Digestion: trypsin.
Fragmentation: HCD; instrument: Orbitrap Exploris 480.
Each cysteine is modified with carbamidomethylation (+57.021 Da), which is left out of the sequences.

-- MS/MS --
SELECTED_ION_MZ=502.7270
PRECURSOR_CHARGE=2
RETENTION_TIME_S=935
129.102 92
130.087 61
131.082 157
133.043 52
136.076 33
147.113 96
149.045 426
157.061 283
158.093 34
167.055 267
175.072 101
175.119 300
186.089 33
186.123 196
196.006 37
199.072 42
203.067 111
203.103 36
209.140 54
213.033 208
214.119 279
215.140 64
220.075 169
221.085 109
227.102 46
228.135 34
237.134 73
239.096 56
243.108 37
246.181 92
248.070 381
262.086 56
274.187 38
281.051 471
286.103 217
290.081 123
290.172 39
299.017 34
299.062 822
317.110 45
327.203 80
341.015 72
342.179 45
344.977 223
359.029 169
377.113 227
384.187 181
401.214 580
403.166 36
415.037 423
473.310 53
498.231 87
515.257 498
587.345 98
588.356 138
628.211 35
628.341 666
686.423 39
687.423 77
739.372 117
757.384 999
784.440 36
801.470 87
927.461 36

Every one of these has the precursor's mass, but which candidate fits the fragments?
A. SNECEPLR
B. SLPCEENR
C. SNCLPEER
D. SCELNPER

D; SCELNPER.

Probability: 0.99
Peaks accounted for: y1 (175.119); y3 (401.214); y4 (515.257); y5 (628.341); y6 (757.384); b2 (248.070); b3 (377.113); y1-NH3 (158.093); y3-NH3 (384.187); y4-NH3 (498.231); y6-H2O (739.372); a2 (220.075); int CEL (403.166); C(cam) immonium (133.043)